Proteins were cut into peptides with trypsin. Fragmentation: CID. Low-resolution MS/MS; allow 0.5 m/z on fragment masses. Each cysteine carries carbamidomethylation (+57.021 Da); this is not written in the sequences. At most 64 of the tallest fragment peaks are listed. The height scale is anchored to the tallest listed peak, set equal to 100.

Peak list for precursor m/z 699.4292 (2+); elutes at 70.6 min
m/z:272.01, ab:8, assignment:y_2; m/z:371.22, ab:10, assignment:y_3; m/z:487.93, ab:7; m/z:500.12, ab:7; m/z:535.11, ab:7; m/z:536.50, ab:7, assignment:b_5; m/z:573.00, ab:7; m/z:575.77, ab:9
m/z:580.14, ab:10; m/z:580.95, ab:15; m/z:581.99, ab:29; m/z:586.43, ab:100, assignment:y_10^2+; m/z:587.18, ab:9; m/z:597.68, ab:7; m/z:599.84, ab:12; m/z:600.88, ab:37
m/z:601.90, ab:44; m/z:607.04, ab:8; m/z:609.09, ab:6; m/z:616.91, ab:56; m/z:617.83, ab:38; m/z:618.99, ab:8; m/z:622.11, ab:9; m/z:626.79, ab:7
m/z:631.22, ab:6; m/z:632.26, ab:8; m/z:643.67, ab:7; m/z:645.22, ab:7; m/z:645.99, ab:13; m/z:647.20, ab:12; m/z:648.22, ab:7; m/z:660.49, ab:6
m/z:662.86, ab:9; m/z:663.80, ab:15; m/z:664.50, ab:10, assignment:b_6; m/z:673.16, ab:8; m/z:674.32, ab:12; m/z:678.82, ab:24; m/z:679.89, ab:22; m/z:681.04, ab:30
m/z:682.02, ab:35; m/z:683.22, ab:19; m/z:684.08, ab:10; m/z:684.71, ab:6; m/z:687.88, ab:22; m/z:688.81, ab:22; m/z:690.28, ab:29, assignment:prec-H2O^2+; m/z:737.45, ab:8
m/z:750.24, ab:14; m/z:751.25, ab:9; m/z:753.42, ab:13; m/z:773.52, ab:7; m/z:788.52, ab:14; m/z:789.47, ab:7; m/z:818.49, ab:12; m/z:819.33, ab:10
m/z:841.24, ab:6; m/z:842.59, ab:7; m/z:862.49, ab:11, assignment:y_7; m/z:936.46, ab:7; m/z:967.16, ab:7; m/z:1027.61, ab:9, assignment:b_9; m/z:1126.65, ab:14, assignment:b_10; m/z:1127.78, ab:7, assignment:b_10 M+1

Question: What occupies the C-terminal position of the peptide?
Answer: It is arginine (R).

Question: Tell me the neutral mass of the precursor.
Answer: The calculation (m/z − 1.00728) × 2 returns 1396.844 Da.

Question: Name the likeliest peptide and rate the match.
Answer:
1) LLPLVQSIYVPR [95%]

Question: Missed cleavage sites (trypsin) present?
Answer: No missed cleavages.

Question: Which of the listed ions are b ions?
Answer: b5, b6, b9 and b10.

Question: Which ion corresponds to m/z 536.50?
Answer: You are looking at b_5 at m/z 536.50, which corresponds to the first 5 residues (LLPLV), charge 1+.